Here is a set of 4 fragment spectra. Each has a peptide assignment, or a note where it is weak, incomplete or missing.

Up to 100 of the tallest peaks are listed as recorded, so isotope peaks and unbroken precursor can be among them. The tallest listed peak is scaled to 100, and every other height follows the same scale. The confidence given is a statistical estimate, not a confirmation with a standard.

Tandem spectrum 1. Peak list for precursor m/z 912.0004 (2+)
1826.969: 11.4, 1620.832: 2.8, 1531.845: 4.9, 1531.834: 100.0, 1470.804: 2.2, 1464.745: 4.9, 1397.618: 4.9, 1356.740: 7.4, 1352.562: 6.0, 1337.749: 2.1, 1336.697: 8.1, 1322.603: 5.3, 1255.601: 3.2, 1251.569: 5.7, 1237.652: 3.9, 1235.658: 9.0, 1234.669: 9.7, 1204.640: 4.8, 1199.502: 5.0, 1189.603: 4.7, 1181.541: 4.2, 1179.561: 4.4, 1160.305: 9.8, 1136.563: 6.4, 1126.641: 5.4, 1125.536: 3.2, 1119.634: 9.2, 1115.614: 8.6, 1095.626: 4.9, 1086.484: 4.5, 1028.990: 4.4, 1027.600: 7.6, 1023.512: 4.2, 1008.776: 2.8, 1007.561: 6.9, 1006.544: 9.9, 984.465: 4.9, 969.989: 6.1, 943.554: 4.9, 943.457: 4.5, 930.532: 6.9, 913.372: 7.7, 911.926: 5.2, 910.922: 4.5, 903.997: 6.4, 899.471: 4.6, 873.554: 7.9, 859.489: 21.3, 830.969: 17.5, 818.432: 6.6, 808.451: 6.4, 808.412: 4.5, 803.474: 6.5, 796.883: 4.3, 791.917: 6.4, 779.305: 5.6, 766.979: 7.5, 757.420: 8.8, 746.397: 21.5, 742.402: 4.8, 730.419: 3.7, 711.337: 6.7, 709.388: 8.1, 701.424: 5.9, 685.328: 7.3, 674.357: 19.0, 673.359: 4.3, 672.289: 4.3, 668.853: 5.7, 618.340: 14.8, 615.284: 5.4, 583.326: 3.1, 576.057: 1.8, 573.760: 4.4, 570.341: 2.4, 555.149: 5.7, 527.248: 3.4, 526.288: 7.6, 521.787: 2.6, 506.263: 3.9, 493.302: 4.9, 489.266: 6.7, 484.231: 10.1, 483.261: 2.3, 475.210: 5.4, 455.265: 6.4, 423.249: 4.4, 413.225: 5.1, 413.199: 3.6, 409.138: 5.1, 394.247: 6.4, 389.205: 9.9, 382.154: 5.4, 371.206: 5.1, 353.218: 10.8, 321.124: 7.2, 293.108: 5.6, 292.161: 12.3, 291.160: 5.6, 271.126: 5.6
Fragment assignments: 1531.83 y14; 746.40 y7; 859.49 y8; 618.34 y6; 292.16 b2; 1006.54 y9; 1234.67 y11; 1119.63 y10; 757.42 y14-H2O++; 709.39 y13-NH3++; 526.29 int(PVTDL); 489.27 int(DLFL); 291.16 y3; 371.21 b3-H2O; 413.20 int(PVTD)
Peptide matches: {"YKPVTDLFLQLVDSGK": "very likely"}
Calculated monoisotopic mass: 1821.9877 Da
Error: -0.8 ppm
Matched intensity: 33%
Neutral mass: 1821.986 Da
Termini: one end was not made by the enzyme
Residues the ladder does not order: Y1-K2, P3-T5, L11-D13, S14-K16

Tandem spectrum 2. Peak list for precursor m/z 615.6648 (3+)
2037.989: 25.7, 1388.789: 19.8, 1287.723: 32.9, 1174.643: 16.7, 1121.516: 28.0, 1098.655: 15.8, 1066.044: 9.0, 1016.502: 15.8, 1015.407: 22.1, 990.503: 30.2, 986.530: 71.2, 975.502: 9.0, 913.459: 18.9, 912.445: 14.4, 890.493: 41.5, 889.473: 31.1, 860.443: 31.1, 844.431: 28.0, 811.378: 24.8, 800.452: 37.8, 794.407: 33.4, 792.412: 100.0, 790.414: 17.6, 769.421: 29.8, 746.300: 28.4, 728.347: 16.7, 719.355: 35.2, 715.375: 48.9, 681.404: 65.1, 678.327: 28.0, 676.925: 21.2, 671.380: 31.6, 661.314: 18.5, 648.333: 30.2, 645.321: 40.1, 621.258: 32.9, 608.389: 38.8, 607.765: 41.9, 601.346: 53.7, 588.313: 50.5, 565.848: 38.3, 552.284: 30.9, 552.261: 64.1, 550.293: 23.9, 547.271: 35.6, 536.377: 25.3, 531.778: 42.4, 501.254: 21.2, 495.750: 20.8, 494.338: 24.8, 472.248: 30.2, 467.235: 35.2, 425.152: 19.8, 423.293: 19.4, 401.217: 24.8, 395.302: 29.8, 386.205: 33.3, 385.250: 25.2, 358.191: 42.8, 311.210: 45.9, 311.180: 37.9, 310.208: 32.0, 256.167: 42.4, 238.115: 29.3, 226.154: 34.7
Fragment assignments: 715.38 y6; 358.19 y6++; 1287.72 y11; 671.38 b6; 472.25 y4; 990.50 y8; 495.75 y8++; 1174.64 y10
Peptide matches: {"TM(+15.99)PLVLLAFQDKPEAR": "long shot", "TMP(+15.99)LVLLAFQDKPEAR": "long shot"}
Neutral mass: 1843.973 Da

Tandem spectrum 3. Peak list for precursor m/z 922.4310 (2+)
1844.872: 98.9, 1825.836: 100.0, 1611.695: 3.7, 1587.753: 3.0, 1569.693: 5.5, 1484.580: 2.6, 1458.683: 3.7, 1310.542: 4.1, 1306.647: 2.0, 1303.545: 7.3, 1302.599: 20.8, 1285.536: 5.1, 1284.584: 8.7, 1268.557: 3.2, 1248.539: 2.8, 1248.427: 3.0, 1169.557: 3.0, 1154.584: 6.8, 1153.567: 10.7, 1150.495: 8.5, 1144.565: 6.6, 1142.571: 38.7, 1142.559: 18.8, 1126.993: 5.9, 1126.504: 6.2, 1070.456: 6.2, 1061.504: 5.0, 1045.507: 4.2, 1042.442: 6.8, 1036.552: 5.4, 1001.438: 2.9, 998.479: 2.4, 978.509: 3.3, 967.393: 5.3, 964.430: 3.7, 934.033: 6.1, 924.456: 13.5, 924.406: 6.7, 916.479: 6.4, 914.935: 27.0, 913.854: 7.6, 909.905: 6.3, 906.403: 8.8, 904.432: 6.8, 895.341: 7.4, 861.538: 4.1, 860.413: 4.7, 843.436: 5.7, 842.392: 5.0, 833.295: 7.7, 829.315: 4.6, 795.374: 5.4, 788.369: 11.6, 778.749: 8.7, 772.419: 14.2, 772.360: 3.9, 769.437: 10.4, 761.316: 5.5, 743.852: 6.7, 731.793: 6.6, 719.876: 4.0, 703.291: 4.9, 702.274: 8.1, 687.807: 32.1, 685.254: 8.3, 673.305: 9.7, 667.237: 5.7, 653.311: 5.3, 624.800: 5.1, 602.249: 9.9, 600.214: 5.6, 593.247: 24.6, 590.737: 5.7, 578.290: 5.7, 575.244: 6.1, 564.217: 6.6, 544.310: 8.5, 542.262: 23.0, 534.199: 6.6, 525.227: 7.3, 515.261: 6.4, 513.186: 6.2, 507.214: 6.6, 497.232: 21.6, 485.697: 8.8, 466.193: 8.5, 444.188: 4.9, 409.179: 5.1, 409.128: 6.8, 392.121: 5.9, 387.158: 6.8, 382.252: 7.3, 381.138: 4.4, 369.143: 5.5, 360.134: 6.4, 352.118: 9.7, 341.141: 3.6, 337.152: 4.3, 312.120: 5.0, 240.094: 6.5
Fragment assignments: 1142.57 y11; 542.26 b5; 1302.60 y12; 772.42 y7; 1284.58 y12-H2O; 544.31 y5; 685.25 b6-NH3; 702.27 b6; 525.23 b5-NH3; 240.09 b2-NH3; 916.48 y9; 1569.69 y15-H2O; 369.14 b3-NH3; 967.39 b9-H2O; 1045.51 y10; 1458.68 y14; 1587.75 y15; 1484.58 b14-NH3
Peptide matches: {"QQEGVC(+57.02)PEGSIDNSPVK": "near certain"}
Calculated monoisotopic mass: 1842.8418 Da
Error: +3.1 ppm
Matched intensity: 19%
Neutral mass: 1842.847 Da
Termini: one end was not made by the enzyme
Residues the ladder does not order: G4-V5, G9-S10, I11-D12, N13-K17

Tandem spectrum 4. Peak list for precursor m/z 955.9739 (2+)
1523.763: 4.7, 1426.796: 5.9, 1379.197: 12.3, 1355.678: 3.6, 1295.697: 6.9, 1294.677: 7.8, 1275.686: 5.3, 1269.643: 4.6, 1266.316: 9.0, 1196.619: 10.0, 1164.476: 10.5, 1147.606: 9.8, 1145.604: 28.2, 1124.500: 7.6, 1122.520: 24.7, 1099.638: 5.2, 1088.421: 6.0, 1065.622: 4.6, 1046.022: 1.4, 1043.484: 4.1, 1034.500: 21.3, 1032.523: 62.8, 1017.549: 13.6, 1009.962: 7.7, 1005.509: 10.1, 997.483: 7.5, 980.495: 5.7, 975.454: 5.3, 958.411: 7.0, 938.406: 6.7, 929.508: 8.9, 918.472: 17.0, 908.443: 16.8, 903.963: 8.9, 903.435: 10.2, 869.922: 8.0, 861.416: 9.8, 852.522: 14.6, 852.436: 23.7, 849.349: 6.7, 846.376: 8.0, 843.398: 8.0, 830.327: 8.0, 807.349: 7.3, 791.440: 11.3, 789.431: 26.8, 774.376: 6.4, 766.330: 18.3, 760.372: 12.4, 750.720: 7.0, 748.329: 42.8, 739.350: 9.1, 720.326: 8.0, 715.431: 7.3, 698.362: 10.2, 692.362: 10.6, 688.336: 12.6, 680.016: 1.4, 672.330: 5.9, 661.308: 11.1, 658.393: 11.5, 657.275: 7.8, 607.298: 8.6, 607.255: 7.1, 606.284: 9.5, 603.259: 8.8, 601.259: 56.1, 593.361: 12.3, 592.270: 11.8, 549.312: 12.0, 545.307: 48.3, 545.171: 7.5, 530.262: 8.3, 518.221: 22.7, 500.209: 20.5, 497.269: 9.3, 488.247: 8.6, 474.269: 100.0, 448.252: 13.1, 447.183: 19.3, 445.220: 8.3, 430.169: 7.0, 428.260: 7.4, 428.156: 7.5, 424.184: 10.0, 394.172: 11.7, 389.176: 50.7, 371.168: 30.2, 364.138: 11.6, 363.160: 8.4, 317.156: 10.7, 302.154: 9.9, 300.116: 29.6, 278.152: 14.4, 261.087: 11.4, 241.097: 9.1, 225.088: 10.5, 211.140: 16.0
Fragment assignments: 474.27 y4; 1032.52 y9; 601.26 b6-H2O; 389.18 b4; 545.31 y5; 748.33 b7-H2O; 371.17 b4-H2O; 1145.60 y10; 789.43 y7; 1122.52 b10; 518.22 b5; 500.21 b5-H2O; 766.33 b7; 918.47 y8; 278.15 y2; 658.39 y6; 261.09 int(EM); 302.15 b3; 861.42 b8-H2O; 869.92 y15-H2O++; 975.45 b9-H2O
Peptide matches: {"(+26.02)-AGFSETFLNEMIAPVMK": "very likely"}
Calculated monoisotopic mass: 1909.9318 Da
Error: +0.8 ppm
Matched intensity: 46%
Neutral mass: 1909.933 Da
Residues the ladder does not order: A1-F3, T6-F7, P14-V15, M16-K17

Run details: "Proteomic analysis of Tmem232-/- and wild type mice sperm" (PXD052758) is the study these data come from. Biological source: Mus musculus. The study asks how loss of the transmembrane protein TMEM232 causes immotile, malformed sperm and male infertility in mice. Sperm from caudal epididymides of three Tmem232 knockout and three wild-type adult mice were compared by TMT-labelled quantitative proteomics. enzyme=trypsin. The measurements were made on timsTOF Pro. Processing: isotope clusters collapsed and converted to charge 1; other peaks left as measured.